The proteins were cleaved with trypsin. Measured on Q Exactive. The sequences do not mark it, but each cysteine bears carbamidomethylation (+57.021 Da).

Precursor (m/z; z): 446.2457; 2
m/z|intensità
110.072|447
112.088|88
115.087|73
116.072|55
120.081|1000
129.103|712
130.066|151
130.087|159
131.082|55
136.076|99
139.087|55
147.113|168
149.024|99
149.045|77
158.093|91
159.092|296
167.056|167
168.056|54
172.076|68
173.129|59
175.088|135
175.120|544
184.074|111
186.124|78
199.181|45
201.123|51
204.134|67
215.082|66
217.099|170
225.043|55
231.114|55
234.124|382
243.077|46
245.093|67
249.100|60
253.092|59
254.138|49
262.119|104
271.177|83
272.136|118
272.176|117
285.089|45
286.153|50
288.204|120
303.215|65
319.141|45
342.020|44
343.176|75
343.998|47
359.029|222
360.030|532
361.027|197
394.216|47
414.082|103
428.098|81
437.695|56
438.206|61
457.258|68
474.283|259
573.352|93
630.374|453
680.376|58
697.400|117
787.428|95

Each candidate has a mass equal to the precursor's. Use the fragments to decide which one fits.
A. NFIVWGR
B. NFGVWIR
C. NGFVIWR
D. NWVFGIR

The peptide is NFGVWIR (B). Matched b and y ions stand at 3 for A, 7 for B, 4 for C and 2 for D.

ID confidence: near certain, 99%
What each peak is:
immonium R-NH3 112.088
immonium F 120.081
y1-NH3 158.093
immonium W 159.092
y1 175.120
a2 234.124
b2-NH3 245.093
b2 262.119
y2-NH3 271.177
y2 288.204
b3 319.141
int. GVW 343.176
y3-NH3 457.258
y3 474.283
y4 573.352
y5 630.374